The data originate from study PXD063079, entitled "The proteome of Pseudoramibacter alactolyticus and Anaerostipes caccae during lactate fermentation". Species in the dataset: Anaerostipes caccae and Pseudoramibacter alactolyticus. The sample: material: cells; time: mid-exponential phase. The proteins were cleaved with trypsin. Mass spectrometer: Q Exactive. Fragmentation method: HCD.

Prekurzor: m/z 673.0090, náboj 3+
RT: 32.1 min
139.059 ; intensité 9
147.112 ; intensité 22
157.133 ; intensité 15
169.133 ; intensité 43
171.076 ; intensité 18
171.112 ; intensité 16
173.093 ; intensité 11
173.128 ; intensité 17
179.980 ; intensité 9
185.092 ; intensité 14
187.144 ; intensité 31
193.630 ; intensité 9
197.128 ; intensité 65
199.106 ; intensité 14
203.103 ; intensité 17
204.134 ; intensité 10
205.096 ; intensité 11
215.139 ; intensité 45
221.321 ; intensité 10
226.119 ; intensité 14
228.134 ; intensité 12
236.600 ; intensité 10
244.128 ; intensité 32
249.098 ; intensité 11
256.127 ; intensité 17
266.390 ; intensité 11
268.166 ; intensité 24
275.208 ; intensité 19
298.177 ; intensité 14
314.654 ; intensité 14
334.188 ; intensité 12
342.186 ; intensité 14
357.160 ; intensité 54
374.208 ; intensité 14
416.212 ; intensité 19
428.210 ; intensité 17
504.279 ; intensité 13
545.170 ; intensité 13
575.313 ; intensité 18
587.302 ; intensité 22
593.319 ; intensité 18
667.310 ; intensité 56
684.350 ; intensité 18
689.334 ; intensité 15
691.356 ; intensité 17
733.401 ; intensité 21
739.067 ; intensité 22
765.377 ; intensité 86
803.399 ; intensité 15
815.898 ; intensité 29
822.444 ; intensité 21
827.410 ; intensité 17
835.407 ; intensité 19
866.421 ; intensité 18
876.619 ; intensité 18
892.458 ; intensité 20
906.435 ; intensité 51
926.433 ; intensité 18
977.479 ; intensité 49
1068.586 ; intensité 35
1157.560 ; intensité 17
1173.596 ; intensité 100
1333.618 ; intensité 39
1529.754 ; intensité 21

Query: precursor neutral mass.
The expression (m/z − 1.00728) × 3 evaluates to 2016.005 Da.

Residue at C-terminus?
Lysine, i.e. K.

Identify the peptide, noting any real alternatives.
ITATTPVC[+57.0215]PVAAMENADKK (confident)

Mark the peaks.
* 1173.596 = y(11)
* 765.377 = y(14)²⁺
* 197.128 = b(2)-H2O
* 667.310 = y(12)²⁺
* 357.160 = int(PVC[+57.0215])
* 906.435 = y(8)
* 977.479 = y(9)
* 215.139 = b(2)
* 1333.618 = y(12)
* 244.128 = int(DK)
* 187.144 = a(2)
* 815.898 = y(15)²⁺
* 268.166 = b(3)-H2O
* 147.112 = y(1)
* 587.302 = y(11)²⁺
* 1529.754 = y(14)
* 275.208 = y(2)
* 835.407 = y(7)
* 575.313 = y(5)
* 866.421 = y(16)²⁺
* 203.103 = int(TT)
* 171.112 = int(VA)
* 185.092 = int(TT-H2O)
* 199.106 = int(TP)
* 298.177 = int(TPV)
* 173.093 = int(TA)